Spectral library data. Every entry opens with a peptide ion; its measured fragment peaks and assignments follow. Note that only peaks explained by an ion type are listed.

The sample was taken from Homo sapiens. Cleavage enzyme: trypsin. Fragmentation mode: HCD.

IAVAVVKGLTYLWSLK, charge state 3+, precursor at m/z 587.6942
* mz:1208.699; i:0.12; annotation:y10
* mz:1080.612; i:0.40; annotation:y9
* mz:1062.603; i:0.03; annotation:y9-H2O
* mz:910.507; i:0.14; annotation:y7
* mz:824.503; i:0.08; annotation:y15++
* mz:809.455; i:0.13; annotation:y6
* mz:788.980; i:0.20; annotation:y14++
* mz:739.445; i:0.20; annotation:y13++
* mz:703.928; i:0.07; annotation:y12++
* mz:646.396; i:0.16; annotation:y5
* mz:604.858; i:0.05; annotation:y10++
* mz:533.309; i:0.20; annotation:y4
* mz:454.305; i:0.03; annotation:b5
* mz:369.251; i:0.07; annotation:int. VAVV
* mz:355.236; i:0.08; annotation:b4
* mz:347.230; i:0.18; annotation:y3
* mz:341.219; i:0.14; annotation:int. AVAV
* mz:327.240; i:0.02; annotation:a4
* mz:284.198; i:0.19; annotation:b3
* mz:270.182; i:0.25; annotation:int. VAV
* mz:260.198; i:0.06; annotation:y2
* mz:242.151; i:0.08; annotation:int. AVA
* mz:228.171; i:0.15; annotation:int. VK
* mz:185.129; i:1.00; annotation:b2
* mz:171.113; i:0.20; annotation:int. AV
* mz:159.093; i:0.02; annotation:imm(W)
* mz:157.134; i:0.74; annotation:a2
* mz:147.113; i:0.07; annotation:y1
* mz:143.118; i:0.15; annotation:int. AV-CO
* mz:136.076; i:0.06; annotation:imm(Y)
* mz:129.103; i:0.26; annotation:y1-H2O
Confidence: secure